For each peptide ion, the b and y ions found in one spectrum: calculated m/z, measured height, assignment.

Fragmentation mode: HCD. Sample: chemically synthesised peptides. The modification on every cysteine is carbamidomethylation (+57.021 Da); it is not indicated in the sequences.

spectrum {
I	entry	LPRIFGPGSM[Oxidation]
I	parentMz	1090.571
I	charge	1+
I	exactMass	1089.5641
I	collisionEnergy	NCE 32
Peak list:
[166.053,10%] y1
[211.144,16%] b2
[253.085,10%] y2
[367.245,100%] b3
[407.159,61%] y4
[464.181,56%] y5
[480.329,46%] b4
[611.249,23%] y6
[627.398,47%] b5
[684.419,63%] b6
[838.493,27%] b8
[925.525,87%] b9
}

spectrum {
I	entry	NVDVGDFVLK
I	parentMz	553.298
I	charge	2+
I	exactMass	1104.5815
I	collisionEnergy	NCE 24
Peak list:
[147.113,9%] y1
[214.119,41%] b2
[260.197,4%] y2
[329.146,18%] b3
[389.229,2%] y7 2+
[428.214,4%] b4
[496.277,2%] y9 2+
[506.334,3%] y4
[621.361,3%] y5
[678.382,31%] y6
[777.451,21%] y7
[892.477,100%] y8
[991.546,2%] y9
}

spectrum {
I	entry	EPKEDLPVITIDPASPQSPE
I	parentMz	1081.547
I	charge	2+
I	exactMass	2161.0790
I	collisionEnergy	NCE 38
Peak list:
[148.060,6%] y1
[227.103,4%] b2
[245.113,100%] y2
[332.145,40%] y3
[355.198,6%] b3
[460.204,2%] y4
[484.240,4%] b4
[557.257,23%] y5
[599.267,3%] b5
[644.289,4%] y6
[712.351,9%] b6
[812.378,4%] y8
[908.472,5%] b8
[1021.556,4%] b9
[1350.715,3%] b12
}

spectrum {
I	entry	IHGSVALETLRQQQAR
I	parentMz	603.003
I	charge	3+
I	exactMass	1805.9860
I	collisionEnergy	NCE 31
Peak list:
[175.119,2%] y1
[251.150,20%] b2
[308.172,2%] b3
[395.204,1%] b4
[494.272,1%] b5
[500.786,3%] y8 2+
[565.307,59%] y9 2+
[565.309,59%] b6
[621.849,2%] y10 2+
[630.332,1%] y5
[657.368,6%] y11 2+
[706.902,5%] y12 2+
[750.418,10%] y13 2+
[778.929,100%] y14 2+
[847.458,5%] y15 2+
}

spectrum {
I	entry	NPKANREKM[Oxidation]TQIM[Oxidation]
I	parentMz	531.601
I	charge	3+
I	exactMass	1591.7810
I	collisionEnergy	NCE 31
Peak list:
[166.053,100%] y1
[212.103,6%] b2
[279.137,32%] y2
[340.198,3%] b3
[341.193,2%] b6 2+
[534.762,2%] y8 2+
[543.280,4%] b9 2+
[591.784,4%] y9 2+
[593.803,7%] b10 2+
[627.302,35%] y10 2+
[657.833,59%] b11 2+
[691.350,24%] y11 2+
[714.375,46%] b12 2+
[739.876,28%] y12 2+
}

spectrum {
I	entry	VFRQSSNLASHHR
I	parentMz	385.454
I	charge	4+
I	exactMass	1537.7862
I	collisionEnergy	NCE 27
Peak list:
[156.593,1%] y2 2+
[175.119,16%] y1
[202.126,1%] b3 2+
[225.122,10%] y3 2+
[240.802,1%] y6 3+
[247.144,2%] b2
[266.156,1%] b4 2+
[268.638,11%] y4 2+
[304.157,14%] y5 2+
[309.672,1%] b5 2+
[312.178,17%] y2
[360.699,9%] y6 2+
[410.209,2%] b7 2+
[417.720,11%] y7 2+
[431.557,20%] y11 3+
[449.237,17%] y3
[461.236,6%] y8 2+
[466.751,1%] b8 2+
[480.580,100%] y12 3+
[504.752,3%] y9 2+
[531.304,2%] b4
[536.269,57%] y4
[568.781,1%] y10 2+
[607.306,48%] y5
[705.368,2%] b6
[819.411,4%] b7
[834.433,5%] y7
}

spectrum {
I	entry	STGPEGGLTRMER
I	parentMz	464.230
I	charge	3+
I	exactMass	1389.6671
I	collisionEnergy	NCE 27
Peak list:
[175.119,4%] y1
[189.087,8%] b2
[431.732,4%] y7 2+
[460.243,20%] y8 2+
[524.764,15%] y9 2+
[573.290,27%] y10 2+
[601.801,100%] y11 2+
[652.325,4%] y12 2+
}

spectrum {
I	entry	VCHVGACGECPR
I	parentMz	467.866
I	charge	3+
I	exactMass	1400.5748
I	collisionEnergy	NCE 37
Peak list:
[175.119,51%] y1
[272.172,52%] y2
[397.165,64%] b3
[432.202,69%] y3
[496.234,7%] b4
[553.255,20%] b5
[561.245,28%] y4
[618.266,100%] y5
[624.292,21%] b6
[778.297,31%] y6
[906.356,42%] y8
[1005.424,25%] y9
}

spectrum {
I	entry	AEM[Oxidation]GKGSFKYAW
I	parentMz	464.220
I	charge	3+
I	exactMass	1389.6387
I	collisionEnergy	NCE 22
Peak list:
[201.087,23%] b2
[205.097,14%] y1
[276.134,3%] y2
[339.150,1%] b7 2+
[348.122,2%] b3
[357.684,1%] y5 2+
[439.198,1%] y3
[476.731,1%] b9 2+
[522.269,17%] y9 2+
[558.263,5%] b10 2+
[567.293,3%] y4
[593.782,17%] b11 2+
[595.787,100%] y10 2+
[660.308,28%] y11 2+
[714.361,4%] y5
[801.393,1%] y6
[824.361,1%] b8
[858.414,3%] y7
}

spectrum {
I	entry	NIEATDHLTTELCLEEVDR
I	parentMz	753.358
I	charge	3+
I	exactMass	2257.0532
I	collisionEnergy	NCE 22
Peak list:
[175.119,4%] y1
[228.134,22%] b2
[290.146,4%] y2
[357.177,11%] b3
[380.695,4%] y6 2+
[389.214,5%] y3
[460.711,16%] y7 2+
[498.243,3%] b9 2+
[517.253,13%] y8 2+
[518.257,21%] y4
[613.288,20%] b11 2+
[632.298,5%] y10 2+
[647.299,49%] y5
[669.830,20%] b12 2+
[739.364,4%] y12 2+
[749.846,21%] b13 2+
[760.384,34%] y6
[806.388,12%] b14 2+
[807.893,4%] y13 2+
[870.909,4%] b15 2+
[915.931,11%] y15 2+
[920.414,36%] y7
[935.430,4%] b16 2+
[951.449,20%] y16 2+
[1015.970,100%] y17 2+
[1033.498,16%] y8
[1225.570,17%] b11
[1338.654,11%] b12
}

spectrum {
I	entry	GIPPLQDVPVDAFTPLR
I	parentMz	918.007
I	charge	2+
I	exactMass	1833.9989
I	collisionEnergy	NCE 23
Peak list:
[171.113,1%] b2
[175.119,1%] y1
[268.166,1%] b3
[365.218,1%] b4
[385.256,1%] y3
[478.302,1%] b5
[486.303,1%] y4
[606.361,1%] b6
[633.372,1%] y5
[704.409,1%] y6
[721.388,1%] b7
[784.428,1%] y14 2+
[819.436,1%] y7
[820.456,3%] b8
[832.954,100%] y15 2+
[889.496,1%] y16 2+
[917.509,1%] b9
[918.504,21%] y8
[1015.557,3%] y9
[1016.578,1%] b10
[1114.625,1%] y10
[1131.604,1%] b11
[1202.642,1%] b12
[1229.652,1%] y11
[1349.710,1%] b13
[1357.711,1%] y12
[1450.758,1%] b14
[1470.795,1%] y13
[1567.848,1%] y14
}